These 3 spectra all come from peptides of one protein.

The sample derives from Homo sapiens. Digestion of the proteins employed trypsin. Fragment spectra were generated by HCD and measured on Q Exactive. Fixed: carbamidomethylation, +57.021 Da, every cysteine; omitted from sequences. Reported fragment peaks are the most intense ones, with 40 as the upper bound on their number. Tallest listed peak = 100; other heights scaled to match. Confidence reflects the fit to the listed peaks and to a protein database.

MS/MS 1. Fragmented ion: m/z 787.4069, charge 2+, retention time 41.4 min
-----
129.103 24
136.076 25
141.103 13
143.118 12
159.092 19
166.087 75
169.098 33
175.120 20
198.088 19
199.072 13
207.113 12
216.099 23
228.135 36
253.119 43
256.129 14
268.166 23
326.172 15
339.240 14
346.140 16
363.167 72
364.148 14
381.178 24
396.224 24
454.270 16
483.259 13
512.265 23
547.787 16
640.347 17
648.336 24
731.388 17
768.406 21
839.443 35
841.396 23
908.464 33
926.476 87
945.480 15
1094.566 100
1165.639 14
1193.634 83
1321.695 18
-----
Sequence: KPIDWGAASPAVQSF (firm, 99%)
Identified fragments:
-----
129.103 24 unknown
136.076 25 unknown
141.103 13 PA-CO internal
143.118 12 unknown
159.092 19 imm W
166.087 75 y1+
169.098 33 PA internal
175.120 20 unknown
198.088 19 QS-H2O internal
199.072 13 unknown
207.113 12 unknown
216.099 23 QS internal
228.135 36 VQ internal
253.119 43 y2+
256.129 14 ASP internal
268.166 23 PAV internal
326.172 15 PID internal
339.240 14 b3+
346.140 16 unknown
363.167 72 y3-H2O+
364.148 14 y3-NH3+
381.178 24 y3+
396.224 24 PAVQ internal
454.270 16 b4+
483.259 13 PAVQS internal
512.265 23 b10++
547.787 16 b11++
640.347 17 b5+
648.336 24 y6+
731.388 17 unknown
768.406 21 b7+
839.443 35 b8+
841.396 23 unknown
908.464 33 b9-H2O+
926.476 87 b9+
945.480 15 unknown
1094.566 100 b11+
1165.639 14 a12+
1193.634 83 b12+
1321.695 18 b13+
-----

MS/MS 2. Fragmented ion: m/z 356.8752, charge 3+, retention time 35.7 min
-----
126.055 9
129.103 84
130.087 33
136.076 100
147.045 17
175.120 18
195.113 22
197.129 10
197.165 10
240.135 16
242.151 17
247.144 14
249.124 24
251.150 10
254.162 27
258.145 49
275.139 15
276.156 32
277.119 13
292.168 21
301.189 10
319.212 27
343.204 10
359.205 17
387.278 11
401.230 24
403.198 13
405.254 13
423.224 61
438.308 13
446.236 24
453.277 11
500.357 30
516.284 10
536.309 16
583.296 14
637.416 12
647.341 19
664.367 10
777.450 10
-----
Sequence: YKIQIFEK (firm, 99%)
Identified fragments:
-----
126.055 9 unknown
129.103 84 y1-H2O+
130.087 33 y1-NH3+
136.076 100 imm Y
147.045 17 unknown
175.120 18 unknown
195.113 22 unknown
197.129 10 unknown
197.165 10 unknown
240.135 16 unknown
242.151 17 IQ internal
247.144 14 unknown
249.124 24 FE-CO internal
251.150 10 unknown
254.162 27 unknown
258.145 49 y2-H2O+
275.139 15 b2-NH3+
276.156 32 y2+
277.119 13 FE internal
292.168 21 b2+
301.189 10 unknown
319.212 27 unknown
343.204 10 unknown
359.205 17 unknown
387.278 11 unknown
401.230 24 unknown
403.198 13 unknown
405.254 13 b3+
423.224 61 y3+
438.308 13 unknown
446.236 24 unknown
453.277 11 y7++
500.357 30 unknown
516.284 10 b4-NH3+
536.309 16 y4+
583.296 14 unknown
637.416 12 unknown
647.341 19 y5-NH3+
664.367 10 y5+
777.450 10 y6+
-----

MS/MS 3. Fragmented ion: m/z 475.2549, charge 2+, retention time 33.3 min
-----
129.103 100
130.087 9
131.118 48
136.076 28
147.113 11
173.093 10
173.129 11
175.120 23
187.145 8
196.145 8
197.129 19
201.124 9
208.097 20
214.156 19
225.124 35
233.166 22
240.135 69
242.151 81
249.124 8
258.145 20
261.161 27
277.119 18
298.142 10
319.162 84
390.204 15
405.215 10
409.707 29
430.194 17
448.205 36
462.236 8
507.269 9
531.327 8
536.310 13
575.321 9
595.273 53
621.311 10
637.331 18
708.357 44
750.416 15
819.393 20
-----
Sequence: IQIFEKGD (firm, 98%)
Identified fragments:
-----
129.103 100 unknown
130.087 9 unknown
131.118 48 unknown
136.076 28 unknown
147.113 11 unknown
173.093 10 unknown
173.129 11 unknown
175.120 23 unknown
187.145 8 unknown
196.145 8 unknown
197.129 19 unknown
201.124 9 unknown
208.097 20 unknown
214.156 19 a2+
225.124 35 b2-NH3+
233.166 22 IF-CO internal
240.135 69 EK-H2O internal
242.151 81 b2+
249.124 8 FE-CO internal
258.145 20 EK internal
261.161 27 IF internal
277.119 18 FE internal
298.142 10 y5++
319.162 84 y3+
390.204 15 IFE internal
405.215 10 FEK internal
409.707 29 y7-H2O++
430.194 17 y4-H2O+
448.205 36 y4+
462.236 8 FEKG internal
507.269 9 unknown
531.327 8 unknown
536.310 13 unknown
575.321 9 unknown
595.273 53 y5+
621.311 10 unknown
637.331 18 unknown
708.357 44 y6+
750.416 15 unknown
819.393 20 y7-NH3+
-----

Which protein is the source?
Gamma-crystallin S (CRYGS, P22914).

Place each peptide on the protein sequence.
YKIQIFEK (94-101), IQIFEKGD (96-103), KPIDWGAASPAVQSF (159-173).

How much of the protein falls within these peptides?
Covered residues: 25/178 (14%).